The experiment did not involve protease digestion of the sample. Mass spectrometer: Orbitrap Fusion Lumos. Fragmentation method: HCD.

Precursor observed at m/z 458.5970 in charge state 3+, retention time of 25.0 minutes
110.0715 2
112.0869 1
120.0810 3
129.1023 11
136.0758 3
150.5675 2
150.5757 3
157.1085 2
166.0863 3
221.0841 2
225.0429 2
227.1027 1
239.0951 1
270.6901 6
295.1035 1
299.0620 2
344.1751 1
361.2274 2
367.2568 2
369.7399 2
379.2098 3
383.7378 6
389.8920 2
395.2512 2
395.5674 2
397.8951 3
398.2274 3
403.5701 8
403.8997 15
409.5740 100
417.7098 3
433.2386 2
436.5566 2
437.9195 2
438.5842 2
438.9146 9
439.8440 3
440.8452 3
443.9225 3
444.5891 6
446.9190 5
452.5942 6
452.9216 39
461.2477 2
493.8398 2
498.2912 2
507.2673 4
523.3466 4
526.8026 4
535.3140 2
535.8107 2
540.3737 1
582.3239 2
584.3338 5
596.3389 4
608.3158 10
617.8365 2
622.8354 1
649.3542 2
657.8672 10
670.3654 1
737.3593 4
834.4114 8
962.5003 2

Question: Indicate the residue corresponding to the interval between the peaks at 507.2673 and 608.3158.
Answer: It works out to 101.0485, which fits threonine (T) (residue mass 101.0477).

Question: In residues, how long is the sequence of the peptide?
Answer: It has 11 residues.

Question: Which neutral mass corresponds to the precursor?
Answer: A neutral mass of 1372.769 Da follows from (m/z − 1.00728) × 3.

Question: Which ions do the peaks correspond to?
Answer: 166.0863 = y1, 379.2098 = y3, 507.2673 = y4, 608.3158 = y5, 737.3593 = y6, 834.4114 = y7, 417.7098 = y7++, 962.5003 = y8, 157.1085 = b2++, 540.3737 = b4, 270.6901 = b4++, 383.7378 = b6++, 498.2912 = b8++, 526.8026 = b9++, 395.2512 = b3-NH3, 523.3466 = b4-NH3, 596.3389 = b10-NH3++, 452.5942 = p-H2O+++, 452.9216 = p-NH3+++, 112.0869 = imm. R-NH3, 120.0810 = imm. F

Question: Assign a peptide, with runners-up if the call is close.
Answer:
#1 RRVKPETQGRF [firm]

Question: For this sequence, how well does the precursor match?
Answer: Against the calculated m/z of 458.5969, the error is +0.3 ppm.

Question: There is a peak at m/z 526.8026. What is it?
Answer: The peak at m/z 526.8026 is b9++: the first 9 residues (RRVKPETQG), charge 2+.